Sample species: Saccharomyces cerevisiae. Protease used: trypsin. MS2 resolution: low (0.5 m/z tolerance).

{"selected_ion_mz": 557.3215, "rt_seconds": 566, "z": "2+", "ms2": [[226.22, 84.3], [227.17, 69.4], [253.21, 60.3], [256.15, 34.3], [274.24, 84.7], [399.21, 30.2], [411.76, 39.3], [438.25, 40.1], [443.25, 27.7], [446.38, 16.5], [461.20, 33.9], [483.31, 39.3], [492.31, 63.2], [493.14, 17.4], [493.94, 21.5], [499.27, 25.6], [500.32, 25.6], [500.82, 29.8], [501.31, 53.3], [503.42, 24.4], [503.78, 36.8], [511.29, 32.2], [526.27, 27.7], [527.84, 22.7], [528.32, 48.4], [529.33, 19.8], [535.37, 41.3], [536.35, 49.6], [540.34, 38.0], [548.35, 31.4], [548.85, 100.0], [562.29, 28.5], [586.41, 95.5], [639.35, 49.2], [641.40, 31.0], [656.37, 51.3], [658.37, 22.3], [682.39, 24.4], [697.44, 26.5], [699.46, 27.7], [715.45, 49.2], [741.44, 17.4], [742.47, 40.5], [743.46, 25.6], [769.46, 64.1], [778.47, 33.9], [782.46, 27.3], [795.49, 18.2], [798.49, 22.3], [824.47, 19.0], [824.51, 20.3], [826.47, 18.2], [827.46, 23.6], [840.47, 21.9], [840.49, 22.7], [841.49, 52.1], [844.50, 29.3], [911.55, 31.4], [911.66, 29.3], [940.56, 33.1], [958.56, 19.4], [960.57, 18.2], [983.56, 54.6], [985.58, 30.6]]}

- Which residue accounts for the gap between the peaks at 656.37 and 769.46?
  A gap of 113.09 fits leucine or isoleucine (L/I), residue mass 113.08.

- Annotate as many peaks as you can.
  y2 = 274.24, y5 = 586.41, y6 = 715.45, y7 = 844.50, y8(2+) = 500.82, b3 = 399.21, b4 = 528.32, b5 = 656.37, b6 = 769.46, b7 = 840.49, y6-H2O = 697.44, y7-H2O = 826.47, y7-NH3 = 827.46, b2-NH3 = 253.21, a4 = 500.32, a6 = 741.44, parent-H2O(2+) = 548.35, b4 iso1 = 529.33

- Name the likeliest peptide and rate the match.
  IREEQLAVR (firm)

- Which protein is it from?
  C-22 sterol desaturase ERG5 (ERG5, P54781), residues 362 to 370.

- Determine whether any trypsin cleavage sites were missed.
  missed=1; after R2.

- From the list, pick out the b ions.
  b3, b4, b5, b6 and b7.

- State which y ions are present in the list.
  y2, y5, y6, y7 and y8.